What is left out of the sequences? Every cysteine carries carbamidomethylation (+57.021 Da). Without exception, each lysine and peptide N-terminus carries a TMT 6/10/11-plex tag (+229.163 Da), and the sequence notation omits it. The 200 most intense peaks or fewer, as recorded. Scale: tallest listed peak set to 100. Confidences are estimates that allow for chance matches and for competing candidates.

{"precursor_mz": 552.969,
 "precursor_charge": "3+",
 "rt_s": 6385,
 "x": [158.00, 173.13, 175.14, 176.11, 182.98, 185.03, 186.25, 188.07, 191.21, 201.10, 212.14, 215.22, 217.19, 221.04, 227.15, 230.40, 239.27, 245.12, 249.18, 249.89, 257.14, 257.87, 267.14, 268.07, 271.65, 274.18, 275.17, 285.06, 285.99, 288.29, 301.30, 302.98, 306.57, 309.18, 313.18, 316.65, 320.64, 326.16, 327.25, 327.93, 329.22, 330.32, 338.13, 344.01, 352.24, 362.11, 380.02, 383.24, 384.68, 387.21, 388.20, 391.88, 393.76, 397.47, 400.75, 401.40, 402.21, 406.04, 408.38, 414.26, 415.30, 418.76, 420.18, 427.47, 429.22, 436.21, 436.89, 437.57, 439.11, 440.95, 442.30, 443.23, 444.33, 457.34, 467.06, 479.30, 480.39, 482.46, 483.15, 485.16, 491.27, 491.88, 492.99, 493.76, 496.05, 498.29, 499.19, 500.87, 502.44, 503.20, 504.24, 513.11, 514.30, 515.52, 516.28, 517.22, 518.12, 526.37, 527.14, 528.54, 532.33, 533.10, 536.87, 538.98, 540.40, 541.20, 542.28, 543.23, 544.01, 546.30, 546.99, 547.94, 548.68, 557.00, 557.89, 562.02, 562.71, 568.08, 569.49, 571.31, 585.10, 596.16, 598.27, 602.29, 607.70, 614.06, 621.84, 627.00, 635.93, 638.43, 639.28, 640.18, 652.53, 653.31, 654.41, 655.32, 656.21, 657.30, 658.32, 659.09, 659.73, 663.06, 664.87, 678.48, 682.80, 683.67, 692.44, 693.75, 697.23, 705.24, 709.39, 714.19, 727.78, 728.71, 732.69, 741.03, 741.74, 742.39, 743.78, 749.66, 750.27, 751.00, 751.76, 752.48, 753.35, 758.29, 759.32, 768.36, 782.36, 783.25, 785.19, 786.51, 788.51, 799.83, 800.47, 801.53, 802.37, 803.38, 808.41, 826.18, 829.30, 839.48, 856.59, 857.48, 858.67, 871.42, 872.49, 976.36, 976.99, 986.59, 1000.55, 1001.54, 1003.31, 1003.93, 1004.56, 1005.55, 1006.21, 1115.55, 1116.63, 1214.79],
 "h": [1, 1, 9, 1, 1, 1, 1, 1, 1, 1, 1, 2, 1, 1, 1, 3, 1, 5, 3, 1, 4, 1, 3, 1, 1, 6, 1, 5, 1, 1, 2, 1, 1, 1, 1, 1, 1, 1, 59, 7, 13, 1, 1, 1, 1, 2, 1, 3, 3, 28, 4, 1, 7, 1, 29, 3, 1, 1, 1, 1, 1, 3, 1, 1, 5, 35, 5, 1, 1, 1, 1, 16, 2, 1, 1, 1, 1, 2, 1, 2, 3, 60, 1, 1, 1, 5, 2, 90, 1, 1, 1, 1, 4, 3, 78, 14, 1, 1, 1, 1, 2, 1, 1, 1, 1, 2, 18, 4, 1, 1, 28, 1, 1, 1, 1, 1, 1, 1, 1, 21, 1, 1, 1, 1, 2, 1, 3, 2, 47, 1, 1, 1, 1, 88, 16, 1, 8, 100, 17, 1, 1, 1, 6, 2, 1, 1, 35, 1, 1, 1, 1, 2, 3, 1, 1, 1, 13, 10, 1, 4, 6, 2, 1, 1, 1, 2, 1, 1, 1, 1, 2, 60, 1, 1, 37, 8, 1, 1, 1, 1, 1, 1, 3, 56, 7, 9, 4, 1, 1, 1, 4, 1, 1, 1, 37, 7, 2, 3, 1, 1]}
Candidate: VNVDEAFHELVR
Assignment confidence: confident
PTMs: only the fixed ones | Explained intensity: 82% | Bonds covered: 11 of 11 | Protein match: transketolase (PAPYR_458, A0ABQ8UYJ8) | Location: 122-133 | Taxon: Paratrimastix pyriformis | Order not shown by the fragments: none
Peak assignments:
* 175.14 = y_1
* 257.14 = y_2-NH3
* 274.18 = y_2
* 327.25 = y_5^2+
* 329.22 = b_1
* 387.21 = y_3
* 388.20 = y_3 isotope
* 400.75 = y_6^2+
* 429.22 = b_6^2+
* 436.21 = y_7^2+
* 443.23 = b_2
* 444.33 = b_2 isotope
* 491.88 = y_8-H2O^2+
* 498.29 = y_4-H2O
* 500.87 = y_8^2+
* 514.30 = a_3
* 516.28 = y_4
* 517.22 = y_4 isotope
* 542.28 = b_3
* 543.23 = b_3 isotope
* 546.99 = parent-H2O^3+
* 571.31 = b_8^2+
* 607.70 = y_10^2+
* 635.93 = b_9^2+
* 653.31 = y_5
* 654.41 = y_5 isotope
* 657.30 = b_4
* 658.32 = b_4 isotope
* 664.87 = y_11^2+
* 692.44 = b_10^2+
* 741.74 = b_11^2+
* 786.51 = b_5
* 800.47 = y_6
* 801.53 = y_6 isotope
* 857.48 = b_6
* 858.67 = b_6 isotope
* 871.42 = y_7
* 872.49 = y_7 isotope
* 1000.55 = y_8
* 1001.54 = y_8 isotope
* 1004.56 = b_7
* 1005.55 = b_7 isotope
* 1115.55 = y_9
* 1116.63 = y_9 isotope

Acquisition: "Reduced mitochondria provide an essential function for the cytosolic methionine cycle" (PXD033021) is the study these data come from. The sample was obtained from Paratrimastix pyriformis. Experimental condition: material: cells; tmt channels: differential centrifugation subcellular fractions (LOPIT). Proteins were proteolysed with trypsin. The instrument was Orbitrap Fusion, and the fragmentation method was CID. Low-resolution MS/MS; allow 0.5 m/z on fragment masses.